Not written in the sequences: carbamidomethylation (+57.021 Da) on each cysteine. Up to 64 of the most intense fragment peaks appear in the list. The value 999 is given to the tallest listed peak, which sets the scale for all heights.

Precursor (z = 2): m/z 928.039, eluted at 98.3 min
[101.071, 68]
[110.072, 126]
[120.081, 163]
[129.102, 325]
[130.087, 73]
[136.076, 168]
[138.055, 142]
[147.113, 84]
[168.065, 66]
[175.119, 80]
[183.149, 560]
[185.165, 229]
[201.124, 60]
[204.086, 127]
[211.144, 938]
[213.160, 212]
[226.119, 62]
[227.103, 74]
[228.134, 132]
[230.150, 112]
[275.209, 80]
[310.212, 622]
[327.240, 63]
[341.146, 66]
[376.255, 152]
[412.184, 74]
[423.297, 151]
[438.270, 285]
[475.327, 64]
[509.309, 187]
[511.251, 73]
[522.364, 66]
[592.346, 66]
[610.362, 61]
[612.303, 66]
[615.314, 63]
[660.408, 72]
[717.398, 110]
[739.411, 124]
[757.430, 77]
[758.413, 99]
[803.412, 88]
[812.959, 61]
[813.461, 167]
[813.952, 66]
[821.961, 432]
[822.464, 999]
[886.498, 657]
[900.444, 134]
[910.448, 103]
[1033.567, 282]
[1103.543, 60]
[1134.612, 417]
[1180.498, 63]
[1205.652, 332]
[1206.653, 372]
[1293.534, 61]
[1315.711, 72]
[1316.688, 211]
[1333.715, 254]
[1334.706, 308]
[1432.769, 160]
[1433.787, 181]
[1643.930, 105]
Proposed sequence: LVPLVQATFPENAVTKK
ID confidence: very strong, 99%
Alternative assignments: -
PTMs: none | Calculated mass: 1854.0615 Da | Explained intensity: 69% | Measured neutral mass: 1854.063 Da
Matched peaks:
  147.113 y1+
  275.209 y2+
  376.255 y3+
  475.327 y4+
  660.408 y6+
  886.498 y8+
  1033.567 y9+
  1134.612 y10+
  1205.652 y11+
  1333.715 y12+
  1432.769 y13+
  821.961 y15++
  213.160 b2+
  310.212 b3+
  423.297 b4+
  522.364 b5+
  129.102 y1-H2O+
  130.087 y1-NH3+
  1315.711 y12-H2O+
  1316.688 y12-NH3+
  812.959 y15-H2O++
  185.165 a2+
  183.149 internal PL-CO
  201.124 internal VT
  211.144 internal PL
  227.103 internal PE
  228.134 internal VQ
  230.150 internal TK
  341.146 internal PEN
  412.184 internal PENA
  438.270 internal PLVQ
  509.309 internal PLVQA
  511.251 internal PENAV
  612.303 internal PENAVT
  101.071 Q immonium
  120.081 F immonium
  1206.653 y11+ iso1

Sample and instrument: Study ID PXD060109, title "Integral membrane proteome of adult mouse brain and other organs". Origin (species): Mus musculus. Experimental condition: genotype: wild type; material: lung; extract: integral membrane fraction (carbonate-extracted); time: adult. Protein digestion was performed with trypsin.